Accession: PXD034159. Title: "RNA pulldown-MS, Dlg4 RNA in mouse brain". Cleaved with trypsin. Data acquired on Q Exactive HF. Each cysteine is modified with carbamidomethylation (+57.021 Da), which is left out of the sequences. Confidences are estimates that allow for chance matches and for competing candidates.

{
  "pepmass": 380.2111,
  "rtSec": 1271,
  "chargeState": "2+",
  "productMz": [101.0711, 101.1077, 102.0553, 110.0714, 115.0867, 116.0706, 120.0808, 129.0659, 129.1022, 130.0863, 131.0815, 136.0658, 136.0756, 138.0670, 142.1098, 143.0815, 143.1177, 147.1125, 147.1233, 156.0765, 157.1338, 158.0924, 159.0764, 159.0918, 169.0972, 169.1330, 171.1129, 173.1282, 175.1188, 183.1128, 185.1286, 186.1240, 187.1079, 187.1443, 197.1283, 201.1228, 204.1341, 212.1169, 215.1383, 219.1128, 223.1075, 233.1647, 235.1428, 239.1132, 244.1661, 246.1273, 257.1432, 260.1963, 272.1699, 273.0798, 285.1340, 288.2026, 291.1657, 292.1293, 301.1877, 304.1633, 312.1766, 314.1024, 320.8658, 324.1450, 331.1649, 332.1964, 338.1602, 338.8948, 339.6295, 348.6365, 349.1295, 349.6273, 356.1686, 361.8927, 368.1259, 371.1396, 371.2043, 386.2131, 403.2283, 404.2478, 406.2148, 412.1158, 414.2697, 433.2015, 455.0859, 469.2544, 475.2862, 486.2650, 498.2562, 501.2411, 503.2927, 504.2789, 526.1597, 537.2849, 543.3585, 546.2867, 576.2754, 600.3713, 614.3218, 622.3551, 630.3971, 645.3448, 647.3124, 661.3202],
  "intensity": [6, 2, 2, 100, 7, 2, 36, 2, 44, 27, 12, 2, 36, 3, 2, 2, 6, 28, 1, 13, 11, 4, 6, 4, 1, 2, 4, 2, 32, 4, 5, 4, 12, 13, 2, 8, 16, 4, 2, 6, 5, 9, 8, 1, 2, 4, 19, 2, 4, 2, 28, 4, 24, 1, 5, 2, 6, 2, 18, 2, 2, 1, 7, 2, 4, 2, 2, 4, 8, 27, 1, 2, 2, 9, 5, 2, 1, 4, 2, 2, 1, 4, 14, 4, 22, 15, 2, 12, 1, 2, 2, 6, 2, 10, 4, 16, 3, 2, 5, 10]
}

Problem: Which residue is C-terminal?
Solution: Lysine, i.e. K.

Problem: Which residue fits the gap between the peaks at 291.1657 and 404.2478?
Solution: Observed 113.0821, residue mass 113.0841, matched to leucine or isoleucine (L/I).

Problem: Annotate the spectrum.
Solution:
* 147.1125 = y1 +K
* 204.1341 = y2 +G
* 291.1657 = y3 +S
* 404.2478 = y4 +L
* 475.2862 = y5 +A
* 622.3551 = y6 +F
* 285.1340 = b2 +HF
* 356.1686 = b3 +A
* 469.2544 = b4 +L
* 129.1022 = y1-H2O
* 130.0863 = y1-NH3
* 186.1240 = y2-H2O
* 187.1079 = y2-NH3
* 338.1602 = b3-H2O
* 371.2043 = parent-H2O²⁺
* 157.1338 = int. AL-CO
* 173.1282 = int. LS-CO
* 183.1128 = int. LS-H2O
* 185.1286 = int. AL
* 201.1228 = int. LS
* 219.1128 = int. FA
* 332.1964 = int. FAL
* 101.1077 = K immonium
* 110.0714 = H immonium
* 120.0808 = F immonium

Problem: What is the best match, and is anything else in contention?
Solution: HFALSGK
Probability correct: 0.99

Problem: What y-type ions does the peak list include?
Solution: y1, y2, y3, y4, y5 and y6.

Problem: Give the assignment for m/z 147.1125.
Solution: The annotation at m/z 147.1125 is y1, which stands for the last residue (K), charge 1+.